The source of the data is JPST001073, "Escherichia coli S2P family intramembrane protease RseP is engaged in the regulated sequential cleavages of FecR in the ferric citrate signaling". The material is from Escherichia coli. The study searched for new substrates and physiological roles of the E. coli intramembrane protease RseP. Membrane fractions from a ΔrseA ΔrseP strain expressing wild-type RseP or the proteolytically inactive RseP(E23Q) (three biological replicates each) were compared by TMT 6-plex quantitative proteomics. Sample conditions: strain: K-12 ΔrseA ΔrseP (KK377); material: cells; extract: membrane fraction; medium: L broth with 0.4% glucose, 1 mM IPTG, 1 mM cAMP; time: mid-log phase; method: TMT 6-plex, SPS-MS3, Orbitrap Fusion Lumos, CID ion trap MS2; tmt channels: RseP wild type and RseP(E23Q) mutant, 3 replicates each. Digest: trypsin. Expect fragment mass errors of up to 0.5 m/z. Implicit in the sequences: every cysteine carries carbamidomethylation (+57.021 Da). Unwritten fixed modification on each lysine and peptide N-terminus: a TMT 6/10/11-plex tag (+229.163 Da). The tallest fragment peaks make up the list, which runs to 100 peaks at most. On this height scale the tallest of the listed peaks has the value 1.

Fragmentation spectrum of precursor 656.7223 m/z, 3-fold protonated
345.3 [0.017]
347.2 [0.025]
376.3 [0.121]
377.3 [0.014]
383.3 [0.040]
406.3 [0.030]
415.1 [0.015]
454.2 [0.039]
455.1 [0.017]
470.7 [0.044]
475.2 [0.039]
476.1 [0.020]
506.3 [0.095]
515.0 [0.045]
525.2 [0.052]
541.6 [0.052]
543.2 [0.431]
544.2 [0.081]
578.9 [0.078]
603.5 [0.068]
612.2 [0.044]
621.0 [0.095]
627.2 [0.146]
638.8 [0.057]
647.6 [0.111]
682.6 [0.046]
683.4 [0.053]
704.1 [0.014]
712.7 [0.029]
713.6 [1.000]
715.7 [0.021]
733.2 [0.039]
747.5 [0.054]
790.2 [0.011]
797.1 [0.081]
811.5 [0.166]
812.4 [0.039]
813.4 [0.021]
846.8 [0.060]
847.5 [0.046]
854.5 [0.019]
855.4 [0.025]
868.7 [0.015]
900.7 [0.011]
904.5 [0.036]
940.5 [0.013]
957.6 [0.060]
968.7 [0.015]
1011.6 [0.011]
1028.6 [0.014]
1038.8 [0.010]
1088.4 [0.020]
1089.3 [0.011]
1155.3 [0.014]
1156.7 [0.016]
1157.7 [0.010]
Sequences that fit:
1) LLNLEQAGKPVADAA (very strong, 99%)
Mods: only the fixed ones; Cleavages seen: 7 of 14; Protein match: Outer membrane protein assembly factor BamC (bamC, P0A903); Taxon: Escherichia coli
Fragment assignments: {"347.2": "y4", "515.0": "y9++", "525.2": "y6-H2O", "543.2": "y6", "544.2": "y6 M+1", "578.9": "y10++", "683.4": "b4", "713.6": "b9++", "811.5": "b11++", "904.5": "b13++", "957.6": "y8"}